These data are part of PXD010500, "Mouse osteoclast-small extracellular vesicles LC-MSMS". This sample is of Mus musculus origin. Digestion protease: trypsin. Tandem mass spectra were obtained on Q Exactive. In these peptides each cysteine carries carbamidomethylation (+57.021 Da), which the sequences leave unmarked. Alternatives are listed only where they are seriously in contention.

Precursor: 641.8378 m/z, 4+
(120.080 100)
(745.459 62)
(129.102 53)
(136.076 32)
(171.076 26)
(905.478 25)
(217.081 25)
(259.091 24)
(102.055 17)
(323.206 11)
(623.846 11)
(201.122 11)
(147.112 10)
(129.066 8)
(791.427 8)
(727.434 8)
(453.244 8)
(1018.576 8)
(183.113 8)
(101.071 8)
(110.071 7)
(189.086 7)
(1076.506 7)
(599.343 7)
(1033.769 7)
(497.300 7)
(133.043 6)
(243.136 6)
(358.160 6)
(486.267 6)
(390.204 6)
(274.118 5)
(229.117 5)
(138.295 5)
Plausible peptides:
1. TDVNKIEEFLEEVLCPPKYLK, 90%
Modified residues: only the fixed ones | Share of listed intensity explained: 80% | Bonds covered: 7 of 20 | Taxon: Mus musculus | Order taken from the database: T1-D2, V3-F9, L10-E11, E12-V13, P16-L20
Fragment annotation:
102.055 E immonium
120.080 F immonium
129.102 y1-H2O
133.043 C(cam) immonium
136.076 Y immonium
147.112 y1
189.086 a2
201.122 int EV-CO
217.081 b2
229.117 int EV
259.091 int EE
274.118 int LC
323.206 int PPK
358.160 int EEV
453.244 y7^2+
486.267 int PPKY
623.846 y10^2+
745.459 y6
905.478 y7
1018.576 y8
1076.506 b9